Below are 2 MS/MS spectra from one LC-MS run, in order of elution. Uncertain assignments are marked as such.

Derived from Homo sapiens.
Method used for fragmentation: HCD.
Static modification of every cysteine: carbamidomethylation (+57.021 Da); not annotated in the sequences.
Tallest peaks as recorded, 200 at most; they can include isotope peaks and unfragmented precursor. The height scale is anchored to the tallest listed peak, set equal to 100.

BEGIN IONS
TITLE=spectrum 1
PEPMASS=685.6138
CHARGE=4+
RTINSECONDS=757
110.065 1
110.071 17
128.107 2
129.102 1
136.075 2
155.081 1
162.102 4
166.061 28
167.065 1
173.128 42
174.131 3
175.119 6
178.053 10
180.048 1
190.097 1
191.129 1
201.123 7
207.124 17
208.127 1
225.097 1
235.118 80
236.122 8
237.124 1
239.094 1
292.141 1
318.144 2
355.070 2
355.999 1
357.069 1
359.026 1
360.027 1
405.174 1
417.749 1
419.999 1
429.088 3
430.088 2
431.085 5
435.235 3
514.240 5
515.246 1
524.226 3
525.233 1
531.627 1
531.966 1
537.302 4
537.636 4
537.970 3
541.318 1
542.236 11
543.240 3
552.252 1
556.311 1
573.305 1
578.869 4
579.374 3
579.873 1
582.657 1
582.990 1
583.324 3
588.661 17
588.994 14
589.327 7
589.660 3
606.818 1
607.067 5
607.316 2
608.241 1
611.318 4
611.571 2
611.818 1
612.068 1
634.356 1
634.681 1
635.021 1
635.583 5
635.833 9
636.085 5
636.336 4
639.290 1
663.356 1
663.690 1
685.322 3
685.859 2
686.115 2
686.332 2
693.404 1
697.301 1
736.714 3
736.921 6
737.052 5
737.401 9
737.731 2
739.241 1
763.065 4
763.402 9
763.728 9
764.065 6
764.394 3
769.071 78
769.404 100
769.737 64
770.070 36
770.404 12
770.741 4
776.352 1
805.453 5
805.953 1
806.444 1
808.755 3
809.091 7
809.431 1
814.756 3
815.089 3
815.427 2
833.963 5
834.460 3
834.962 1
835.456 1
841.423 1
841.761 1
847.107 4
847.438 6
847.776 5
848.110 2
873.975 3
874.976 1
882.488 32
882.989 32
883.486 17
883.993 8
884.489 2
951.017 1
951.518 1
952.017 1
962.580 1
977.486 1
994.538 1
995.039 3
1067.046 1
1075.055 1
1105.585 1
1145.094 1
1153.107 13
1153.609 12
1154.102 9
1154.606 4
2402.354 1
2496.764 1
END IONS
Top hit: SIPHPGYSHPGHSNDLMLIKLNRR (80%); SIPHPGYSHPGHSNN[Deamidated]LMLIKLNRR (5%)
Fragment ions, taking the likeliest candidate: 769.40 = y20+++ M+1, 235.12 = PH internal, 769.07 = y20+++, 769.74 = y20+++ M+2, 173.13 = a2, 770.07 = y20+++ M+3, 882.99 = y15++ M+1, 882.49 = y15++, 207.12 = PH-CO internal, 883.49 = y15++ M+2, 588.66 = y15+++, 110.07 = immonium H, 588.99 = y15+++ M+1, 1153.11 = y20++, 1153.61 = y20++ M+1, 542.24 = PGYSH internal, 1154.10 = y20++ M+2, 635.83 = y22++++ M+1, 236.12 = PH internal M+1, 883.99 = y15++ M+3, 201.12 = b2, 589.33 = y15+++ M+2, 847.44 = y22+++ M+1, 175.12 = y1, 736.92 = y12++, 636.09 = y22++++ M+2, 737.05 = y19+++ M+1, 833.96 = y14++, 635.58 = y22++++, 805.45 = y13++, 847.78 = y22+++ M+2, 537.64 = y13+++ M+1, 537.30 = y13+++, 1154.61 = y20++ M+3, 611.32 = y21++++, 578.87 = y9++, 847.11 = y22+++, 636.34 = y22++++ M+3, 174.13 = a2 M+1, 543.24 = PGYSH internal M+1, 814.76 = y21+++, 834.46 = y14++ M+1, 589.66 = y15+++ M+3, 435.24 = b4, 873.98 = y15-NH3++, 995.04 = y17++ M+1, 579.37 = y9++ M+1, 815.09 = y21+++ M+1, 736.71 = y19+++, 537.97 = y13+++ M+2, 136.08 = immonium Y, 848.11 = y22+++ M+3, 611.57 = y21++++ M+1, 815.43 = y21+++ M+2, 318.14 = PGY internal, 994.54 = y17++, 556.31 = y14+++, 155.08 = PG internal, 951.52 = y16++ M+1, 834.96 = y14++ M+2, 951.02 = y16++, 663.69 = y17+++ M+1, 639.29 = PHPGYS internal, 805.95 = y13++ M+1, 225.10 = SH internal, 663.36 = y17+++, 208.13 = PH-CO internal M+1, 835.46 = y14++ M+3, 693.40 = y11++, 608.24 = PGHSND internal, 952.02 = y16++ M+2, 541.32 = y4-NH3, 405.17 = PGYS internal, 611.82 = y21++++ M+2, 612.07 = y21++++ M+3, 292.14 = HPG internal, 552.25 = PHPGY internal, 237.12 = PH internal M+2, 579.87 = y9++ M+2

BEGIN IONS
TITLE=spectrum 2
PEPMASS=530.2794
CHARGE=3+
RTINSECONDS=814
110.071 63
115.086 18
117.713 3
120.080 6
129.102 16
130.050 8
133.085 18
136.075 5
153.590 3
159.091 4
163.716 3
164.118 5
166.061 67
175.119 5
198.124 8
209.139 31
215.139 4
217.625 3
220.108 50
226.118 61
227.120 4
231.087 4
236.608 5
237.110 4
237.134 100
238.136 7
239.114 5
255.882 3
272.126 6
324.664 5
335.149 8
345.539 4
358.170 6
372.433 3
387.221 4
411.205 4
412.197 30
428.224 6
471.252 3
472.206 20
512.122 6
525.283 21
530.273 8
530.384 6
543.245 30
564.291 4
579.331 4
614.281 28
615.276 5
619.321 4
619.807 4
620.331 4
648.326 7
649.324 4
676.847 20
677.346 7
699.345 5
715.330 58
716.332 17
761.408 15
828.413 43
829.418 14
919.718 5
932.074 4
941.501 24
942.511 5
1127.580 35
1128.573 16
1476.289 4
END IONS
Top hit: VHPQWLLTAAHCR (99%)
Elemental formula: C71H109N23O17S | Theoretical neutral mass: 1587.8093 Da | Protein: Kallikrein-5 (KLK5, Q9Y337) | Residues: 98-110 | Species: Homo sapiens
Fragment ions: 237.13 = b2, 110.07 = immonium H, 226.12 = PQ internal, 715.33 = y6, 828.41 = y7, 1127.58 = y9, 209.14 = a2, 412.20 = PQW internal, 543.25 = y4, 614.28 = y5, 941.50 = y8, 525.28 = PQWL internal, 676.85 = y11++, 472.21 = y3, 716.33 = y6 M+1, 761.41 = b6, 829.42 = y7 M+1, 198.12 = PQ-CO internal, 335.15 = y2, 530.27 = p+++, 677.35 = y11++ M+1, 238.14 = b2 M+1, 648.33 = b5, 272.13 = y4++, 358.17 = y6++, 699.35 = b12-NH3++, 324.66 = b5++, 236.61 = y3++, 942.51 = y8 M+1, 175.12 = y1, 620.33 = a5, 619.81 = y10-NH3++, 564.29 = y9++, 649.32 = b5 M+1, 619.32 = b11-NH3++, 159.09 = immonium W, 227.12 = PQ internal M+1, 215.14 = LT internal, 471.25 = y8++